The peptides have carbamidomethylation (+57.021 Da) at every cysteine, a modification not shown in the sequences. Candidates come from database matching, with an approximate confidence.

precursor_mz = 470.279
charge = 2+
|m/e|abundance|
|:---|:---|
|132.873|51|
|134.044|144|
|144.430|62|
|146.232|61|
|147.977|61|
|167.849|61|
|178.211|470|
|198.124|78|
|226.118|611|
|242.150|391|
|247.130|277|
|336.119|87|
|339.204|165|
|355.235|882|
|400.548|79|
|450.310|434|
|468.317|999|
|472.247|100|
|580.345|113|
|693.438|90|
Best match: QLIIPQLD [98%]
Theoretical neutral mass: 938.5437 Da
Explained intensity: 80%
Backbone bonds with an ion: 5 of 7
From protein: DNA repair protein complementing XP-C cells homolog (LOC113508369, A0A7E5X1V4)
Species: Trichoplusia ni
Peak assignments: y1+ 134.044, int(PQ-CO) 198.124, int(PQ) 226.118, b2+ 242.150, y2+ 247.130, int(IPQ) 339.204, b3+ 355.235, b4-H2O+ 450.310, b4+ 468.317, y4+ 472.247, b6+ 693.438

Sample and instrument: The study covers Spodoptera frugiperda and Trichoplusia ni. Experimental condition: strain: High Five; material: cells; extract: tryptic peptides, high pH reversed-phase prefractionated; method: MaxQuant Andromeda peak list, HCD FTMS. Enzyme: trypsin. Fragment peaks have been charge-reduced to 1+ wherever their charge could be determined.